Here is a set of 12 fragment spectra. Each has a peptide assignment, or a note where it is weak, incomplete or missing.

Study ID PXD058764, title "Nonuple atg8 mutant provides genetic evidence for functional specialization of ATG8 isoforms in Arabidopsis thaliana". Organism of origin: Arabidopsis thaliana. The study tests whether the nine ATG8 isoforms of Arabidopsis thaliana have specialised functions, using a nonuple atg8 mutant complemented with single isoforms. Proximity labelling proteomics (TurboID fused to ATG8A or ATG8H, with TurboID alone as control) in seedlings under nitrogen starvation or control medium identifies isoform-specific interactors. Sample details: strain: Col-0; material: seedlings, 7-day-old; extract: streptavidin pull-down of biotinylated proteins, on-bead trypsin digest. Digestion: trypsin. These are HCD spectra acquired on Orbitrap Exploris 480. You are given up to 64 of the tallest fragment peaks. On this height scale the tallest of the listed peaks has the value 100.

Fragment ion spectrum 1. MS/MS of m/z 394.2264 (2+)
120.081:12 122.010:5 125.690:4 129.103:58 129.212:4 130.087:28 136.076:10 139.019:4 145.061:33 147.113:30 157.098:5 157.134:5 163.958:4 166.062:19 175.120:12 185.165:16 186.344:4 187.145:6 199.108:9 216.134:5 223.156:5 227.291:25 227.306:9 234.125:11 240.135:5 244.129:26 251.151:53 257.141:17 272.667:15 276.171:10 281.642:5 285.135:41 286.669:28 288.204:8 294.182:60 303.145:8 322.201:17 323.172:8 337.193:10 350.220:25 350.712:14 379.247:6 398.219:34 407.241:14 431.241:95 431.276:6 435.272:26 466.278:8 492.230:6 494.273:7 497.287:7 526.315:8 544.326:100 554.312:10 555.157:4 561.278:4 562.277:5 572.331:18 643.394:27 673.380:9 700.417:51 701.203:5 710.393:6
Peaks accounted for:
ion	m/z
imm F	120.081
y1-18	129.103
y1-17	130.087
b2	145.061
y1	147.113
int. GV	157.098
a3	216.134
int. IH-28	223.156
b3	244.129
int. IH	251.151
int. HF-28	257.141
y4^2+	272.667
y2-18	276.171
int. HF	285.135
y2	294.182
y5^2+	322.201
int. VIH	350.220
y6^2+	350.712
int. IHF	398.219
int. GVIH	407.241
y3	431.241
a5	466.278
b5	494.273
int. VIHF	497.287
y4-18	526.315
y4	544.326
y5	643.394
y6	700.417
Matches:
1. SGVIHFK: very strong, 99%
PTMs: none
Monoisotopic mass: 786.4388 Da
Mass error: -0.7 ppm
Explained intensity: 71%
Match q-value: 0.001

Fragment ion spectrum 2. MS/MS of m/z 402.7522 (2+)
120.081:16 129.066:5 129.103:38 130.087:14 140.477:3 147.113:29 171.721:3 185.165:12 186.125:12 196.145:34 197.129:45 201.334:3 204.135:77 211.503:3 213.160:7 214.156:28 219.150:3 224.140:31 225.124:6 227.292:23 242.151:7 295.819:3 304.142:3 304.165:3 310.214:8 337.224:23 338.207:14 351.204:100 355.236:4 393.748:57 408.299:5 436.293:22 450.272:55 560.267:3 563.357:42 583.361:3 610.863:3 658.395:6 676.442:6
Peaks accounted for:
ion	m/z
imm F	120.081
y1-18	129.103
y1-17	130.087
y1	147.113
int. IV-28	185.165
y2-18	186.125
y2	204.135
int. IV	213.160
a2	214.156
b2-18	224.140
b2-17	225.124
b2	242.151
int. VFG	304.165
b3-18	337.224
b3-17	338.207
y3	351.204
b3	355.236
precursor-18^2+	393.748
b4-18	436.293
y4	450.272
y5	563.357
b5-18	583.361
b6	658.395
y6	676.442
Matches:
1. QLIVFGK: very strong, 99%
PTMs: none
Monoisotopic mass: 803.4905 Da
Mass error: -0.8 ppm
Explained intensity: 81%
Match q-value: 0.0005

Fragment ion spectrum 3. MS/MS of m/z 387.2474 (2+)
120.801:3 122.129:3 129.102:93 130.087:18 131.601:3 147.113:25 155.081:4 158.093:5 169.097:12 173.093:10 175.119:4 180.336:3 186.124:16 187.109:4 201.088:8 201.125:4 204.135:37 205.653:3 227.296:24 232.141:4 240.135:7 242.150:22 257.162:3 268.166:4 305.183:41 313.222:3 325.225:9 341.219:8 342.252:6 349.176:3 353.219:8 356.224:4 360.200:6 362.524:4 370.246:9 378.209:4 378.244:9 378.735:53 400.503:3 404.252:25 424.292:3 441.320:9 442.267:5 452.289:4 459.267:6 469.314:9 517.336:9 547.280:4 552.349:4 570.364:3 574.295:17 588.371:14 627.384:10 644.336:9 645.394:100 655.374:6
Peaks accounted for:
ion	m/z
y1-18	129.102
y1-17	130.087
y1	147.113
b2-17	169.097
b2	186.124
y2-17	187.109
int. LS	201.125
y2	204.135
b3-17	240.135
int. GAL	242.150
b3	257.162
a4	342.252
b4-17	353.219
b4	370.246
precursor-18^2+	378.244
precursor-17^2+	378.735
y4	404.252
y5	517.336
b6-18	552.349
b6	570.364
y6	588.371
b7	627.384
y7	645.394
Matches:
1. KGALLSGK: very strong, 99%
PTMs: none
Monoisotopic mass: 772.4807 Da
Mass error: -0.6 ppm
Explained intensity: 68%
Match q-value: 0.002

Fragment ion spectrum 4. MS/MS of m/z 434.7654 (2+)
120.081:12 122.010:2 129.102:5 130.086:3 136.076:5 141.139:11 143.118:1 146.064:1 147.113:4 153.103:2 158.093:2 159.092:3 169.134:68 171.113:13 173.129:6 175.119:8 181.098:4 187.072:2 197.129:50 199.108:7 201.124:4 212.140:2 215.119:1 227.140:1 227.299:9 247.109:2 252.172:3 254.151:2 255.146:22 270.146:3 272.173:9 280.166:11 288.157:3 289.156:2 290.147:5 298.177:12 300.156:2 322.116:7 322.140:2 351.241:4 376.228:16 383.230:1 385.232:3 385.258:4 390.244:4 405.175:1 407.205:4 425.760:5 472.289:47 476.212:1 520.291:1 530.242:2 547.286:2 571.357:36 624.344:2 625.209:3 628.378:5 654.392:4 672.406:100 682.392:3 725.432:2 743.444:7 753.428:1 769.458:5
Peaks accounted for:
ion	m/z
y1-17	158.093
a2	169.134
int. TV-28	173.129
y1	175.119
b2	197.129
int. TV	201.124
y2-17	255.146
int. TVS-18	270.146
y2	272.173
b3-18	280.166
int. TVS	288.157
b3	298.177
y3	385.258
precursor-18^2+	425.760
y4	472.289
y5	571.357
y6-18	654.392
y6	672.406
y7-18	725.432
y7	743.444
Matches:
1. [Delta:H(2)C(2)]-VATVSLPR: moderate, 80%

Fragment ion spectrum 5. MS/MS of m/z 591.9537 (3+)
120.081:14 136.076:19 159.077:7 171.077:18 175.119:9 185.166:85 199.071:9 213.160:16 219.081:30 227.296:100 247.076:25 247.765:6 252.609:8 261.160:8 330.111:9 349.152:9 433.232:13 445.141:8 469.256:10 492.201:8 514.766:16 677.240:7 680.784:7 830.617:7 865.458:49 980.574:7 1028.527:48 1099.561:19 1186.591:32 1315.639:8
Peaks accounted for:
ion	m/z
imm F	120.081
imm Y	136.076
int. SA	159.077
y1	175.119
a2	185.166
b2	213.160
int. DM-28	219.081
int. DM	247.076
y7^2+	433.232
y3	469.256
y8^2+	514.766
y7	865.458
y8	1028.527
y9	1099.561
y10	1186.591
y11	1315.639
Matches:
1. LVDMESAYLT[Dehydrated]AEFFR: weak, 55%
2. LVDMESAYLTAE[Dehydrated]FFR: very weak, 30%

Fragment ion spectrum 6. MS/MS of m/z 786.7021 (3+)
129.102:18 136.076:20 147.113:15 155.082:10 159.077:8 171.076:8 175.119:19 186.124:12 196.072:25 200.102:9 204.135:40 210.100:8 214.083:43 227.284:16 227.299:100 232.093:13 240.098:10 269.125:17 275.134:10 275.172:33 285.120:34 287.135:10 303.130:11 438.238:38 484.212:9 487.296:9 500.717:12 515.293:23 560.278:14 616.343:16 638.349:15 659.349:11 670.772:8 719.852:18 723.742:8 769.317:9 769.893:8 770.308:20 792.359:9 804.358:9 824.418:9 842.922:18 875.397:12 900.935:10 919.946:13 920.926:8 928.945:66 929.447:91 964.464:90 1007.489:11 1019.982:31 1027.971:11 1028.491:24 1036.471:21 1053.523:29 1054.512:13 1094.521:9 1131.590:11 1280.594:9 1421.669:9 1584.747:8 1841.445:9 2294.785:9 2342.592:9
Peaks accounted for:
ion	m/z
y1-18	129.102
imm Y	136.076
y1	147.113
int. SA	159.077
y2-18	186.124
int. AQ	200.102
y2	204.135
b3-18	214.083
b3	232.093
int. SAQ-18	269.125
a4	275.134
y3	275.172
b4-18	285.120
int. SAQ	287.135
b4	303.130
y4	438.238
b6-18	484.212
y6	638.349
y14^2+	719.852
y8	824.418
y16^2+	842.922
y18-18^2+	919.946
y18^2+	928.945
y18^2+ M+1	929.447
y19^2+	964.464
y20-17^2+	1019.982
y20^2+	1028.491
y11	1053.523
y14-17	1421.669
Matches:
1. GSSAQAGDFVNRN[Deamidated]GTAGESIYAGK: strong, 90%
2. GSSAQAGDFVN[Deamidated]RNGTAGESIYAGK: very weak, 5%
PTMs: deamidation on N13
Monoisotopic mass: 2357.0884 Da
Mass error: -1.7 ppm
Explained intensity: 60%

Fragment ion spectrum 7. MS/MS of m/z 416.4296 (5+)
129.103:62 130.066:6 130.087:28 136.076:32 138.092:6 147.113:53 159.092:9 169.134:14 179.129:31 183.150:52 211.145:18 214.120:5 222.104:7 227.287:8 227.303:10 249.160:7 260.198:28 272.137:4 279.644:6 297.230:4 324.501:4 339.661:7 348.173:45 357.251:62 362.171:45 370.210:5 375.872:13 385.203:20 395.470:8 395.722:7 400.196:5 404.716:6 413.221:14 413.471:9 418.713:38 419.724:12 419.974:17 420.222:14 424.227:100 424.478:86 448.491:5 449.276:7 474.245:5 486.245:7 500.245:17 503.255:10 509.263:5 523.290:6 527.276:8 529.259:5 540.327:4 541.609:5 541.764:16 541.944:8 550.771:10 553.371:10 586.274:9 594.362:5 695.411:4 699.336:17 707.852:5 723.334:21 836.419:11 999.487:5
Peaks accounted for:
ion	m/z
y1-18	129.103
y1-17	130.087
imm Y	136.076
y1	147.113
imm W	159.092
y3^2+	179.129
int. PI-28	183.150
int. PI	211.145
y2	260.198
b2	272.137
y3	357.251
b5^2+	362.171
b3	400.196
b6^2+	418.713
y8^2+	449.276
b7^2+	500.245
b12^3+	509.263
y10^2+	540.327
b13^3+	541.609
b8^2+	541.764
b13^3+ M+1	541.944
y5	553.371
b4	586.274
b11^2+	699.336
b5	723.334
b6	836.419
b7	999.487
Matches:
1. DRQWHLYT[Dehydrated]VTDKPVPIK: strong, 85%
PTMs: dehydration on T8
Monoisotopic mass: 2077.1109 Da
Mass error: +0.3 ppm
Explained intensity: 54%
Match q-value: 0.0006

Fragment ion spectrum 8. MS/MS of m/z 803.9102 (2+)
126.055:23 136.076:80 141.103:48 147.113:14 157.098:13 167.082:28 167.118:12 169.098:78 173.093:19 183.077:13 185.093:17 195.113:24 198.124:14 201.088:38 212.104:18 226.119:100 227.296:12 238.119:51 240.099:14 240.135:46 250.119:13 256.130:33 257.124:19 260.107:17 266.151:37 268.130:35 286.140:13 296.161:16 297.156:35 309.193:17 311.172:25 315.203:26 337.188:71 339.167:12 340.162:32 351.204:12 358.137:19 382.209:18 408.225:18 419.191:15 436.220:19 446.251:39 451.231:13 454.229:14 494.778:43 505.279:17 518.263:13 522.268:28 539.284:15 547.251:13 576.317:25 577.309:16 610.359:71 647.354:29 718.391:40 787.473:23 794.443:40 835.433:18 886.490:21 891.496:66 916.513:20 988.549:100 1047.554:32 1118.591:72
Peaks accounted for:
ion	m/z
b4-18	358.137
y7	787.473
y8	916.513
y9	1047.554
y10	1118.591
Matches:
1. SSNSIAMEGILSELR: moderate, 75%

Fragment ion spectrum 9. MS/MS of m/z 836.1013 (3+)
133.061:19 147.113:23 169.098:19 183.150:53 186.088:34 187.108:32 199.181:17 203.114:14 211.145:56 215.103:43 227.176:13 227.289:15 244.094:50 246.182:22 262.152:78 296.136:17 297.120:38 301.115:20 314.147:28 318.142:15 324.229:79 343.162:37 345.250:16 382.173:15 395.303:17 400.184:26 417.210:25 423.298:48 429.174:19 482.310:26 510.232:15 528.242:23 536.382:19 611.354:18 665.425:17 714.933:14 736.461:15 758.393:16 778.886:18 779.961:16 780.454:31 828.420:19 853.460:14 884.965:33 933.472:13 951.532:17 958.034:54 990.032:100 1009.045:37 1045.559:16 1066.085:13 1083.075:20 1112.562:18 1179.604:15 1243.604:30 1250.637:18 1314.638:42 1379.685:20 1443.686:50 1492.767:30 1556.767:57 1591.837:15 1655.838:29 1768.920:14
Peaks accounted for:
ion	m/z
y1	147.113
int. PI-28	183.150
int. QG	186.088
a2	187.108
int. IL-28	199.181
int. PI	211.145
b2	215.103
int. IL	227.176
int. DQ	244.094
y2	246.182
int. DQG	301.115
int. QGQ	314.147
int. PIL	324.229
b3	343.162
y3	345.250
b4-18	382.173
b4	400.184
int. PILV	423.298
int. DQGQ	429.174
y4	482.310
b5-18	510.232
b5	528.242
int. PILVL	536.382
y5	611.354
int. PILVLE	665.425
y6	758.393
y11^2+	778.886
y12^2+	828.420
y13^2+	884.965
y15-64^2+	958.034
y15^2+	990.032
y7	1112.562
y8-64	1179.604
y8	1243.604
y9-64	1250.637
y9	1314.638
y10-64	1379.685
y10	1443.686
y11-64	1492.767
y11	1556.767
y12-64	1591.837
y12	1655.838
y13	1768.920
Matches:
1. VDQGQPILVLEAMK[Biotin]M[Oxidation]EHVVK: strong, 90%
PTMs: biotinylation on K14 and oxidation on M15
Monoisotopic mass: 2505.2794 Da
Mass error: +1.1 ppm
Explained intensity: 74%

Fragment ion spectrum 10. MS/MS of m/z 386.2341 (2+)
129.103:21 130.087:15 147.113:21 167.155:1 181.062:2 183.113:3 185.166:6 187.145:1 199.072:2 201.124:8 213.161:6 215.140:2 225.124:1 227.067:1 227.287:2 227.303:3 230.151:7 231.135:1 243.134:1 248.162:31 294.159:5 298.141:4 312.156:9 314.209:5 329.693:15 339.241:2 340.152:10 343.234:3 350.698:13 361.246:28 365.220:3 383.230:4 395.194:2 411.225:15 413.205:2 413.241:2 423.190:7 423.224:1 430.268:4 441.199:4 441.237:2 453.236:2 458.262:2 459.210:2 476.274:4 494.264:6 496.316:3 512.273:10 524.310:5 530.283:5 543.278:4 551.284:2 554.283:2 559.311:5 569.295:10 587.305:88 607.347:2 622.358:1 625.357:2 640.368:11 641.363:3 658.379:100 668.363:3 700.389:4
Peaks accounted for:
ion	m/z
y1-18	129.103
y1-17	130.087
y1	147.113
int. T[Dehydrated]D-18	181.062
int. VT[Dehydrated]	183.113
a2	185.166
int. LT-28	187.145
int. T[Dehydrated]D	199.072
b2	213.161
int. LT	215.140
y2-18	230.151
y2-17	231.135
y2	248.162
int. VT[Dehydrated]D	298.141
int. T[Dehydrated]DL	312.156
y6^2+	329.693
y3-18	343.234
y3	361.246
a4	383.230
b4	411.225
int. T[Dehydrated]DLT	413.205
y4-18	458.262
y4	476.274
a5	496.316
b5	524.310
y5	559.311
b6-18	607.347
b6	625.357
y6-18	640.368
y6	658.379
Matches:
1. LVT[Dehydrated]DLTK: weak, 45%
2. LVTD[Dehydrated]LTK: weak, 45%

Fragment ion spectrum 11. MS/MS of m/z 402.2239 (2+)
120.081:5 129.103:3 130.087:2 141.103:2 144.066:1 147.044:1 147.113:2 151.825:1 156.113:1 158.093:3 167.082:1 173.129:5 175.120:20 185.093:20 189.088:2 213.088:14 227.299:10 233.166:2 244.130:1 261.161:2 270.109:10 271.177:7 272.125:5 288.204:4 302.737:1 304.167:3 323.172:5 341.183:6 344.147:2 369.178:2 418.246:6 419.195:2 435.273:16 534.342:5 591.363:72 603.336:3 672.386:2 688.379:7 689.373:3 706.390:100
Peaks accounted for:
ion	m/z
imm F	120.081
y1-17	158.093
y1	175.120
a2	185.093
b2	213.088
int. FL-28	233.166
int. FL	261.161
b3	270.109
y2-17	271.177
int. DGV	272.125
y2	288.204
int. GVF	304.167
a4	341.183
b4	369.178
y3-17	418.246
int. DGVF	419.195
y3	435.273
y4	534.342
y5	591.363
y6-18	688.379
y6	706.390
Matches:
1. PDGVFLR: very strong, 99%
PTMs: none
Monoisotopic mass: 802.4337 Da
Mass error: -0.6 ppm
Explained intensity: 86%
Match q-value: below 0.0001

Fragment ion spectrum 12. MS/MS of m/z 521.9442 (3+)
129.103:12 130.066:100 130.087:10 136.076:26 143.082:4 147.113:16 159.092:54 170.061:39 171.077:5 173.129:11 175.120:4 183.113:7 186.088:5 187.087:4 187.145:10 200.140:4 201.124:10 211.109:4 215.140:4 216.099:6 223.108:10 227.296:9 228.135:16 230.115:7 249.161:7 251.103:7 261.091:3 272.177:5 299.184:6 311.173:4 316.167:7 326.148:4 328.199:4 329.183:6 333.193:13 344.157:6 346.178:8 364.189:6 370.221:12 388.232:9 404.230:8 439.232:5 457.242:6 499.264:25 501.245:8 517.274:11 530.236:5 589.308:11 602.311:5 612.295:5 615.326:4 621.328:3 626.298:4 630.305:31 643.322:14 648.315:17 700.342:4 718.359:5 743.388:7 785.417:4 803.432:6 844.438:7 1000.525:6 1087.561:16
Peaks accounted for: no assignments
Matches: unassigned